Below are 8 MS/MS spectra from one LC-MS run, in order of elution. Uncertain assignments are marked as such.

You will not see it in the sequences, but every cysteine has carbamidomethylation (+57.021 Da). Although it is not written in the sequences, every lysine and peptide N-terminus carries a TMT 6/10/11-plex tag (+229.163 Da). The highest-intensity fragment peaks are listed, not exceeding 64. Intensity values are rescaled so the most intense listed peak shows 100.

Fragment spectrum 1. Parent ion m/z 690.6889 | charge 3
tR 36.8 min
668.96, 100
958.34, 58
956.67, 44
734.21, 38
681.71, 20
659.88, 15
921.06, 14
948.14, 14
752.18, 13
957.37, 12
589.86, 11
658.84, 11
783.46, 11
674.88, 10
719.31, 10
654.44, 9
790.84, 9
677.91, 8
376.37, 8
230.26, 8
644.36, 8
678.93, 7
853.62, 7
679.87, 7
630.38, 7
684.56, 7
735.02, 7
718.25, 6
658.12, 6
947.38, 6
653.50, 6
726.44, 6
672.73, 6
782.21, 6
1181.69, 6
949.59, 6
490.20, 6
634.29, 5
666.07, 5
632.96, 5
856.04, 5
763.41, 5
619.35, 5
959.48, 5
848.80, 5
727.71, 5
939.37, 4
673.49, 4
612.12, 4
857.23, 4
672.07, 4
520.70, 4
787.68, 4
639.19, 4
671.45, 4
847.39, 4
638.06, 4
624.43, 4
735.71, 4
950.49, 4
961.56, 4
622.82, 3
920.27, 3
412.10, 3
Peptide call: MEEDSKEEEEK
ID confidence: highly likely
Monoisotopic mass: 2069.0443 Da
Precursor error: +0.3 ppm
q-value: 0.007
Protein's organism: Mus musculus
Order taken from the database: M1-E2, S5-K6
Fragment annotation:
m/z 668.96: y7++
m/z 734.21: b4
m/z 659.88: y7-H2O++
m/z 589.86: b6++
m/z 783.46: b9++
m/z 719.31: b8++
m/z 654.44: b7++
m/z 790.84: y9++
m/z 376.37: y1
m/z 735.02: b4 13C
m/z 726.44: y8++
m/z 490.20: b2
m/z 634.29: y3
m/z 763.41: y4
m/z 619.35: b3

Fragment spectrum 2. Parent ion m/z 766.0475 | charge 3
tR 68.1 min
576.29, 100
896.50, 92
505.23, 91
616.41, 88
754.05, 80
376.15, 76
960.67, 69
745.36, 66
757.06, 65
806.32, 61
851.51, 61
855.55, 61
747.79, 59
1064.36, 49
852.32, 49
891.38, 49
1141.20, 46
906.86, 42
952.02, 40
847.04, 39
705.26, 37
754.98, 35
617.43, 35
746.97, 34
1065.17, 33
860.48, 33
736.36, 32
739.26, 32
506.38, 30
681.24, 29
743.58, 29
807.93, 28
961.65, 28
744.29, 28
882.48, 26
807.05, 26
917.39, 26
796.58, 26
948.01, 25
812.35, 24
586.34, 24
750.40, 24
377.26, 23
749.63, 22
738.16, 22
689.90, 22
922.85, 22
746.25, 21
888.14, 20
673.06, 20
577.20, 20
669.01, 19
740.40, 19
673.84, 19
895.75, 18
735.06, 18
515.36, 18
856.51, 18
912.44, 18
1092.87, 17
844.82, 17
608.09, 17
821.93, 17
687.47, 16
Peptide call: no reliable match

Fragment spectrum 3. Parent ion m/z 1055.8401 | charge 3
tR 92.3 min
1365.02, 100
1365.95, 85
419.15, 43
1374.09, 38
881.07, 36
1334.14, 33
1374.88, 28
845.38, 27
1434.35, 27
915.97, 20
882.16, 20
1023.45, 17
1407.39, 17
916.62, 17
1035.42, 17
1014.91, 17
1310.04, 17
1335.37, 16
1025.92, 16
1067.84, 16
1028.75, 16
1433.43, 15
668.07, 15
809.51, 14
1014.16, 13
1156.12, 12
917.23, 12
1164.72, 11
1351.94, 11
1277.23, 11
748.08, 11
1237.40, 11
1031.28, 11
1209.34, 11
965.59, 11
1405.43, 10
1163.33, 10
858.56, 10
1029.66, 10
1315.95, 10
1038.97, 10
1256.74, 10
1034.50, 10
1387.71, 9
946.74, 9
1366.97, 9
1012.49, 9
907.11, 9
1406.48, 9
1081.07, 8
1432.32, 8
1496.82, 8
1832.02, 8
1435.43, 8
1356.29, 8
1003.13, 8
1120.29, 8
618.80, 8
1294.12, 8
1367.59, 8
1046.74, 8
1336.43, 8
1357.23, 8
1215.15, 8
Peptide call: unidentified

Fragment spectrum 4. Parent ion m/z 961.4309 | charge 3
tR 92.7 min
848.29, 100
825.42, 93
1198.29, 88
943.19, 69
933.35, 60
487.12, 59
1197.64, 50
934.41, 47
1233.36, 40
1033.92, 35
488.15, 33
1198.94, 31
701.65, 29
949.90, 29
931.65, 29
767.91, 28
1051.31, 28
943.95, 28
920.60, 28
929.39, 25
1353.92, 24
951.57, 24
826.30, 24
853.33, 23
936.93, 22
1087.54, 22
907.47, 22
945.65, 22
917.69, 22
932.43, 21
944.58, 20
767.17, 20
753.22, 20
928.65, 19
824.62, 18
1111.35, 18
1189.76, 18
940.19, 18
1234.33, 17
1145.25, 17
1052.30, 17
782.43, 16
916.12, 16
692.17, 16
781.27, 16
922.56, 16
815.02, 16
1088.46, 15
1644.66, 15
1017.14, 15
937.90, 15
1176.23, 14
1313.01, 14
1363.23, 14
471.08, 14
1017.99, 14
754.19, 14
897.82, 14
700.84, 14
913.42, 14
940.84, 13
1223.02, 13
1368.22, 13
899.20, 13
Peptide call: unidentified

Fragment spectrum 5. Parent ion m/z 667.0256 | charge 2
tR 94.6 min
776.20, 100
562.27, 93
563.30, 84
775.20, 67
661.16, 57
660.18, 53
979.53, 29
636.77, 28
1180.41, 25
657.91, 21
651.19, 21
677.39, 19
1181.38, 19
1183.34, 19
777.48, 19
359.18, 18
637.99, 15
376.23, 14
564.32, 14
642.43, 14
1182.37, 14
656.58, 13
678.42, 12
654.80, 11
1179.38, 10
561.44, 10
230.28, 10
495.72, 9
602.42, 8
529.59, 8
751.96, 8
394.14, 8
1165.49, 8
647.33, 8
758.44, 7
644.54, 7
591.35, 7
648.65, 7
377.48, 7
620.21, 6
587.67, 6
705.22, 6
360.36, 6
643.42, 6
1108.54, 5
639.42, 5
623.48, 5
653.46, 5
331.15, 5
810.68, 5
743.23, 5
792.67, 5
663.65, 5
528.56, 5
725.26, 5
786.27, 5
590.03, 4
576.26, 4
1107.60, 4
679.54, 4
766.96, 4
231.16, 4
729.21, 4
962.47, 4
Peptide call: not identified

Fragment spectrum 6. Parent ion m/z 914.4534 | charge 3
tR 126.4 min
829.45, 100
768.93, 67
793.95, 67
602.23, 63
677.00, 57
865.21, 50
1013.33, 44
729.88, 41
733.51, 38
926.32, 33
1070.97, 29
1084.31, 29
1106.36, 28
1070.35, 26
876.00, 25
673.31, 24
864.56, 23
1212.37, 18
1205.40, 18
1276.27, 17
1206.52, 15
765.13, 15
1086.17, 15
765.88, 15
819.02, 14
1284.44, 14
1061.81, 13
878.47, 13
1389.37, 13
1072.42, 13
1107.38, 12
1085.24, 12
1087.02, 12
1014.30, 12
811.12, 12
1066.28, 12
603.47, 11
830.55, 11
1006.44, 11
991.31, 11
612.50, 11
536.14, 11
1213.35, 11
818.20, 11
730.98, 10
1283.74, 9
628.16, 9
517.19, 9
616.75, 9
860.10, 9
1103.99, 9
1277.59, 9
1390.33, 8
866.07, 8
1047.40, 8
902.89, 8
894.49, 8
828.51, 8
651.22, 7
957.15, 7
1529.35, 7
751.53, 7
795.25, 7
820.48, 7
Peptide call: QVTTNGEICLLAGAASDCDCK
ID confidence: almost certain
Monoisotopic mass: 2740.3236 Da
Precursor error: +5.4 ppm
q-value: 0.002
Order taken from the database: Q1-I8, C9-L10, C20-K21
Fragment annotation:
m/z 829.45: b14++
m/z 793.95: b13++
m/z 865.21: b15++
m/z 1013.33: y6
m/z 729.88: b11++
m/z 926.32: y5
m/z 1084.31: y7
m/z 673.31: b10++
m/z 1212.37: y9
m/z 1072.42: b8
m/z 1085.24: y7 13C
m/z 1014.30: y6 13C
m/z 811.12: y4
m/z 1066.28: y7-H2O
m/z 536.14: y2
m/z 1213.35: y9 13C
m/z 651.22: y3
m/z 957.15: b17-H2O++
m/z 820.48: b14-H2O++

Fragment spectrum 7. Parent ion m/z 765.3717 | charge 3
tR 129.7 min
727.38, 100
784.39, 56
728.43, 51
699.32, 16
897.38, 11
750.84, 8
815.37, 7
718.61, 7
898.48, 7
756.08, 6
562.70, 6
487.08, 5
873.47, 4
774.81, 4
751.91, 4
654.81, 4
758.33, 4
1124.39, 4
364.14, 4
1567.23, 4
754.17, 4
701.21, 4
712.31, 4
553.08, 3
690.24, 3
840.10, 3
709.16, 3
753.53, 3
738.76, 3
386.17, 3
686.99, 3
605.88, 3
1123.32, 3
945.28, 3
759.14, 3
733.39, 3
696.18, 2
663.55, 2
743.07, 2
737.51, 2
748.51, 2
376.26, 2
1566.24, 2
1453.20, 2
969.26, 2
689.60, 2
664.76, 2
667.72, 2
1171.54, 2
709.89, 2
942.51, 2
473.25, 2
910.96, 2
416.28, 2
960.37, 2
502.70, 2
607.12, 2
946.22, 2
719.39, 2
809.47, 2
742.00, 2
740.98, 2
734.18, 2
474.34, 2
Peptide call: unassigned

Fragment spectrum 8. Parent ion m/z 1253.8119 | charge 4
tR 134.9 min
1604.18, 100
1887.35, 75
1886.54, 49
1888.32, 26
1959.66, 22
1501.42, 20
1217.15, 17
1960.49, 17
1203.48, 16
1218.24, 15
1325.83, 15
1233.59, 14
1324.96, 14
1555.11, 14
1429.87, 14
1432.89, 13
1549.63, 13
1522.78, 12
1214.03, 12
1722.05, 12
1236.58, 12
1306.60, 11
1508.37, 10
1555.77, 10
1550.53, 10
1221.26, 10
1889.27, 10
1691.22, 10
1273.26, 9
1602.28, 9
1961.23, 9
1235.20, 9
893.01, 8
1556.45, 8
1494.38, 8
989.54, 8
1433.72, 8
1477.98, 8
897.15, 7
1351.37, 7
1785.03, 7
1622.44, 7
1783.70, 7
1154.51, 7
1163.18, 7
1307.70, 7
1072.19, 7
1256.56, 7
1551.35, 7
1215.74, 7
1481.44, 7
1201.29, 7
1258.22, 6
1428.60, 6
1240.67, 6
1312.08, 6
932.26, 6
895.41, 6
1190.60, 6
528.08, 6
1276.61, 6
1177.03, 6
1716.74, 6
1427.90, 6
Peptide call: none found

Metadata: Species in the dataset: Homo sapiens and Mus musculus. The study asks how loss or mutation of the proteasome shuttle UBQLN2, linked to familial ALS/FTD, changes the proteome of mouse neural tissue. This dataset is one TMT10-plex of hippocampus from Ubqln2 knockout and wild-type littermate male mice. It was split into 12 high-pH reversed-phase fractions, each analysed by SPS-MS3. Conditions of this sample: material: hippocampus; tmt channels: Ubqln2 knockout and wild type littermates mixed; method: TMT10-plex SPS-MS3, Orbitrap Fusion; fraction: 4. Protease used: trypsin. Peptide fragmentation: CID. MS2 resolution: low (0.5 m/z tolerance).